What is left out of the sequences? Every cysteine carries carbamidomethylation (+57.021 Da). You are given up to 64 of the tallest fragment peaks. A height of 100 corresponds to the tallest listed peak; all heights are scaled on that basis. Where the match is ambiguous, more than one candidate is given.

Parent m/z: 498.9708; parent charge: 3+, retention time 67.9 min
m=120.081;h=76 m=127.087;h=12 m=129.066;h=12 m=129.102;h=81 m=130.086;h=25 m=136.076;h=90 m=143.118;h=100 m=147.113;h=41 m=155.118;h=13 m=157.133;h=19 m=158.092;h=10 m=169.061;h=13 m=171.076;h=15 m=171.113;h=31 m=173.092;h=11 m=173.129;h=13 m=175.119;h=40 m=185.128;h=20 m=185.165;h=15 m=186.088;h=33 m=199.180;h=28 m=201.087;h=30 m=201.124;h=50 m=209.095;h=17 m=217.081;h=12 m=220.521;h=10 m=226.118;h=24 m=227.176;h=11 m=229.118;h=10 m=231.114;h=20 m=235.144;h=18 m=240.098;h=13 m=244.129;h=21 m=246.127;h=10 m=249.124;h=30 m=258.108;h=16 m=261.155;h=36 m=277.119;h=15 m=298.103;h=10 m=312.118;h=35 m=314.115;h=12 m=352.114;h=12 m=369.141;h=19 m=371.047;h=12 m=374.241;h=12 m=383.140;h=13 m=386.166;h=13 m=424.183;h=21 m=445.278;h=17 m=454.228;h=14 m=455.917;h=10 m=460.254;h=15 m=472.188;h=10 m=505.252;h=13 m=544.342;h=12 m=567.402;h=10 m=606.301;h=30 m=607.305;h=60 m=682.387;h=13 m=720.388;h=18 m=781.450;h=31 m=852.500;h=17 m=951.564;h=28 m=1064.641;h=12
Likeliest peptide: GIVLREPSVVAINK
Estimated confidence: 0.99
Modified residues: none
Molecular formula: C67H119N19O19
Theoretical neutral mass: 1493.8930 Da
Precursor error: -1.6 ppm
Bonds covered: 7 of 13
Peak labels: y1+ (147.113) | y2+ (261.155) | y3+ (374.241) | y4+ (445.278) | y5+ (544.342) | b2+ (171.113) | b8+ (852.500) | b9+ (951.564) | y1-H2O+ (129.102) | y1-NH3+ (130.086) | y2-NH3+ (244.129) | a2+ (143.118)

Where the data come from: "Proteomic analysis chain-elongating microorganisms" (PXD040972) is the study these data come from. Sample details: organism: Clostridium kluyveri-dominated enrichment culture; material: cell pellet; medium: mineral medium. Digestion protease: trypsin. Recorded with HCD fragmentation (instrument: Q Exactive).